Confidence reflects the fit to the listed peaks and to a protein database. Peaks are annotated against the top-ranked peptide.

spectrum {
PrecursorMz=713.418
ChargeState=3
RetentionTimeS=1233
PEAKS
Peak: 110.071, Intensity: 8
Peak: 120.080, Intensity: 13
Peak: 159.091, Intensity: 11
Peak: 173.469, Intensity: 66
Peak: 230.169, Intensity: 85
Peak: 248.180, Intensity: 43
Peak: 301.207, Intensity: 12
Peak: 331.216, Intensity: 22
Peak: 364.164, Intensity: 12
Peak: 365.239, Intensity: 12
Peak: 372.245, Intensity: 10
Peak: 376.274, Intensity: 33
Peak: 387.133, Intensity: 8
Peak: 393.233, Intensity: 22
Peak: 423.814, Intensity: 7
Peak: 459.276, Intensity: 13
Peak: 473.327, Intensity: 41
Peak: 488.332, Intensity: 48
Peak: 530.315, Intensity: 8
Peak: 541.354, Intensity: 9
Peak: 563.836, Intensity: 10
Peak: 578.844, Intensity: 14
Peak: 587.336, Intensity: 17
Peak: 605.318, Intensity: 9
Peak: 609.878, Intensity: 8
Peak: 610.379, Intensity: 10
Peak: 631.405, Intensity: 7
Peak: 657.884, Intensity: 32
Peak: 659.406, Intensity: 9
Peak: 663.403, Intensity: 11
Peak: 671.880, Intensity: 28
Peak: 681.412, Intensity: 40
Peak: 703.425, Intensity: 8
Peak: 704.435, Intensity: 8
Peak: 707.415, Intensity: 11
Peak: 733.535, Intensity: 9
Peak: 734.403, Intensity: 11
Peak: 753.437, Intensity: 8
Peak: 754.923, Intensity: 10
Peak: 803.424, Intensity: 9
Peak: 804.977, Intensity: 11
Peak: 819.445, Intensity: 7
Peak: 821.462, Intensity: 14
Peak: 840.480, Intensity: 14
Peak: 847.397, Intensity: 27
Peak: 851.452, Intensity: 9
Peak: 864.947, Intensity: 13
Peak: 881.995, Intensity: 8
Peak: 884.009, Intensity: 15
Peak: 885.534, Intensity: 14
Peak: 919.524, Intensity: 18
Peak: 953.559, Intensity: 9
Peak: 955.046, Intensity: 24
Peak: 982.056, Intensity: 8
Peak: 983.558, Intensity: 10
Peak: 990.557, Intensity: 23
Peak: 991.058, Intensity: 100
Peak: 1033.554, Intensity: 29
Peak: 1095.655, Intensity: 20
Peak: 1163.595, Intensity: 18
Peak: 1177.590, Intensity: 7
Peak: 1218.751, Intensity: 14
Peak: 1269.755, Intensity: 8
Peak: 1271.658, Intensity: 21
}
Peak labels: 376.274 (y1 +K[+229.1629]); 733.535 (y2 +K[+229.1629]); 423.814 (y3^2 +L); 488.332 (y4^2 +E); 1218.751 (y7 +GAD); 609.878 (y7^2); 659.406 (y8^2 +V); 804.977 (y11^2 +GFS); 840.480 (y12^2 +A); 884.009 (y13^2 +S); 919.524 (y14^2 +A); 301.207 (b1 +[+229.1629]-A); 372.245 (b2 +A); 459.276 (b3 +S); 530.315 (b4 +A); 587.336 (b5 +G); 734.403 (b6 +F); 1163.595 (b11); 881.995 (b14^2 +ELK[+229.1629]); 803.424 (b7-H2O); 707.415 (precursor-H2O^3); 120.080 (immonium F); 230.169 (whole tag); 610.379 (y7^2+i)
Proposed sequence: [+229.1629]-AASAGFSVGADELK[+229.1629]K[+229.1629] (secure, 99%)
PTMs: a TMT 6/10/11-plex tag on the N-terminus, a TMT 6/10/11-plex tag on K14 and a TMT 6/10/11-plex tag on K15
Calculated monoisotopic mass: 2137.2352 Da
Cleavages seen: 12 of 14
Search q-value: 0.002
Order taken from the database: G9-D11

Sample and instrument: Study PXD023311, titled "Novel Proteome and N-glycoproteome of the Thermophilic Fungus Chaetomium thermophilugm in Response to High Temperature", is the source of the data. The biological material was derived from Thermochaetoides thermophila. Conditions of this sample: strain: CGMCC 3.17990; material: mycelium; medium: CCM medium; time: 3 days growth; temperature: 30, 50 and 55 °C mixed in one TMT set; fraction: 8. Digestion protease: trypsin. The instrument in this experiment was Q Exactive Plus; ions were fragmented by HCD.